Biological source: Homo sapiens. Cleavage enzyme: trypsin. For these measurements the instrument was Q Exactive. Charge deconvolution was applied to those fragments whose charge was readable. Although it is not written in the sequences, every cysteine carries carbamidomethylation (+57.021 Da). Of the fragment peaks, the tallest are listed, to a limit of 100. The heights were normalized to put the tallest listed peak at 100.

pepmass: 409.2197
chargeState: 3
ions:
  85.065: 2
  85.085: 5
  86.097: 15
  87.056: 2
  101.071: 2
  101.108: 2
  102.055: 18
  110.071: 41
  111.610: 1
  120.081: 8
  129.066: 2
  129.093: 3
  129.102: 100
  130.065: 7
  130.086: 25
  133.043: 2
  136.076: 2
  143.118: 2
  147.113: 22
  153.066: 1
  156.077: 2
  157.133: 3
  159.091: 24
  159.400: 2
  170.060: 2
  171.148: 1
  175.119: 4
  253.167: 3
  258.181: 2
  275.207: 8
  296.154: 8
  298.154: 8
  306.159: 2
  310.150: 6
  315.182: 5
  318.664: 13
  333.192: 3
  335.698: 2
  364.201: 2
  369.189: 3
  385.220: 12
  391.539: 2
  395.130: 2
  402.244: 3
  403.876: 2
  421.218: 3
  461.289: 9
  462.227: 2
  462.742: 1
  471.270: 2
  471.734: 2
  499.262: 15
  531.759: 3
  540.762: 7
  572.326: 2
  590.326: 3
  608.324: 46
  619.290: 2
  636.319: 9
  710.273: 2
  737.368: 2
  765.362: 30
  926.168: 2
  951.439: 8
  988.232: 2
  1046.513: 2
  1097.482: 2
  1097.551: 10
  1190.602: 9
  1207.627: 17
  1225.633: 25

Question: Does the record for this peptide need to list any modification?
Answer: No.

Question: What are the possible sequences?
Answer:
- LRDNHEWKK, 99%

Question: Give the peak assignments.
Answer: y1 (147.113) | y2 (275.207) | y3 (461.289) | y4 (590.326) | y5++ (364.201) | y6++ (421.218) | b3 (385.220) | b4 (499.262) | b5 (636.319) | b5++ (318.664) | b6 (765.362) | b7 (951.439) | y1-H2O (129.102) | y1-NH3 (130.086) | y2-NH3 (258.181) | y4-H2O (572.326) | b2-NH3 (253.167) | b5-NH3 (619.290) | b5-NH3++ (310.150) | b8-NH3++ (531.759) | a4 (471.270) | a5 (608.324) | a6 (737.368) | precursor (1225.633) | internal-WK (315.182) | L/I immonium (86.097) | N immonium (87.056) | K immonium (101.108) | E immonium (102.055) | H immonium (110.071) | W immonium (159.091)

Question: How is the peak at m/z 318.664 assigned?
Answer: At m/z 318.664 the ion is b5++, which denotes the first 5 residues (LRDNH), charge 2+.

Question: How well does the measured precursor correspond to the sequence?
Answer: m/z (calc) = 409.2194; error = +0.7 ppm.